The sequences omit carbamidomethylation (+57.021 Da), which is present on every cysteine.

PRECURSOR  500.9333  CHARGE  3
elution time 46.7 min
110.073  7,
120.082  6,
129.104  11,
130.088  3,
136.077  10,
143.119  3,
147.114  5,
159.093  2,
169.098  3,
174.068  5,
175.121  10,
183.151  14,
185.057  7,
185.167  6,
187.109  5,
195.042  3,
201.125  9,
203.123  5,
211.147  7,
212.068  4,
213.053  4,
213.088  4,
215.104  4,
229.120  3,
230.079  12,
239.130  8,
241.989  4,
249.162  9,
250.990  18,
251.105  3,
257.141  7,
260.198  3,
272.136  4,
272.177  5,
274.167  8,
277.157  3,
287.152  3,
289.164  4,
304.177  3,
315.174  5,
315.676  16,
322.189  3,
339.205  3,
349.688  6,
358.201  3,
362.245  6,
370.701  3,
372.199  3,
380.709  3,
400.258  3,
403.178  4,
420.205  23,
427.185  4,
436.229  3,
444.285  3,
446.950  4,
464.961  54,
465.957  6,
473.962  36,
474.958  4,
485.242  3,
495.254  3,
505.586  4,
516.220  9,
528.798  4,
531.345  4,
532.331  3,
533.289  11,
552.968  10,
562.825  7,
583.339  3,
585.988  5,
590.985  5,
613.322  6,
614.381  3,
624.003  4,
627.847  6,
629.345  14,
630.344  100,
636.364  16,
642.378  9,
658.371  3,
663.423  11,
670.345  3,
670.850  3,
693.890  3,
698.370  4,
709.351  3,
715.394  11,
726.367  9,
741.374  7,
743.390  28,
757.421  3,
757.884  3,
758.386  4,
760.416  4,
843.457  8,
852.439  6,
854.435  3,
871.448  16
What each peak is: 175.121: y1 +R, 289.164: y2 +N, 420.205: y3 +M, 533.289: y4 +L, 630.344: y5 +P, 315.676: y5²⁺, 562.825: y9²⁺, 636.364: y10²⁺ +F, 230.079: b2 +DN, 743.390: b6, 372.199: b6²⁺, 871.448: b7 +Q, 436.229: b7²⁺, 272.136: y2-NH3, 403.178: y3-NH3, 613.322: y5-NH3, 741.374: y6-NH3, 627.847: y10-NH3²⁺, 212.068: b2-H2O, 213.053: b2-NH3, 516.220: b4-NH3, 726.367: b6-NH3, 715.394: a6, 843.457: a7, 495.254: p-NH3³⁺, 183.151: internal-PL-CO, 211.147: internal-PL, 304.177: internal-FR, 339.205: internal-PLQ, 120.082: F immonium
Best hit: DNFRPLQPLMNR (confident, 99%)
Monoisotopic mass: 1499.7667 Da | Precursor mass error: +7.6 ppm | Backbone bonds with an ion: 8 of 11 | From protein: Carbonic anhydrase 5B, mitochondrial (CA5B, Q9Y2D0) | Protein positions: 279-290 | Stretches of unproven order: D1-N2, R4-L6

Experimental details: Taxon: Homo sapiens. MS2 fragmentation method: HCD.